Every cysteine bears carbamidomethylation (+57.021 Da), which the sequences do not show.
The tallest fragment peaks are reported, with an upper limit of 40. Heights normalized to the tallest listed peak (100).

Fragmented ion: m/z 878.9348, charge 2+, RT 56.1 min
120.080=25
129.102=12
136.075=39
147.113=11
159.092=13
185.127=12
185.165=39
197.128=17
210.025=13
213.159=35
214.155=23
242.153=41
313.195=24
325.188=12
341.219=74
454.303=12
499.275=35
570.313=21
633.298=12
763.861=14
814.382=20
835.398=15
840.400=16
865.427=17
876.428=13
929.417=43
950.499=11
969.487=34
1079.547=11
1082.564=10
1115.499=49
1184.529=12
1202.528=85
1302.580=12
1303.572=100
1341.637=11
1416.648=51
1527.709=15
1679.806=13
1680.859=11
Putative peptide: VLQLTSWDEDAWASK(+8) - 99%
Modifications: a heavy SILAC label on K15
Formula: C73[13C]6H117N17[15N]2O26
Monoisotopic mass: 1755.8559 Da
Precursor mass error: -0.5 ppm
Explained intensity: 62%
Cleavages seen: 10 of 14
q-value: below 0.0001
From protein: Vinculin (VCL, P18206)
Protein positions: 247-261
Protein's organism: Homo sapiens
Fragment annotation: 1303.572 y_11; 1202.528 y_10; 341.219 b_3; 1416.648 y_12; 1115.499 y_9; 929.417 y_8; 185.165 a_2; 213.159 b_2; 499.275 y_4; 313.195 y_3; 570.313 y_5; 814.382 y_7; 1527.709 y_13-NH3; 763.861 y_13-H2O++; 159.092 immonium W; 454.303 b_4; 1184.529 y_10-H2O

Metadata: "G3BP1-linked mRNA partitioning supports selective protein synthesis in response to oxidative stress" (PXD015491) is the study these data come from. Sample from Homo sapiens. The study asks how the stress granule nucleator G3BP1 partitions mRNAs and proteins under arsenite-induced oxidative stress in prostate cancer PC-3 cells. For proteomics, APEX proximity labelling compared heavy SILAC cells expressing APEX-G3BP1 with light SILAC cells expressing empty APEX vector, with or without arsenite. Biotinylated proteins were pulled down with streptavidin and the light and heavy samples were mixed per run. Experimental condition: strain: PC-3; material: cells; extract: streptavidin pull-down of APEX-biotinylated proteins; silac mix: light empty-vector APEX control and heavy APEX-G3BP1. Proteins were cut into peptides with trypsin. Data were collected with HCD fragmentation on Orbitrap Fusion Lumos.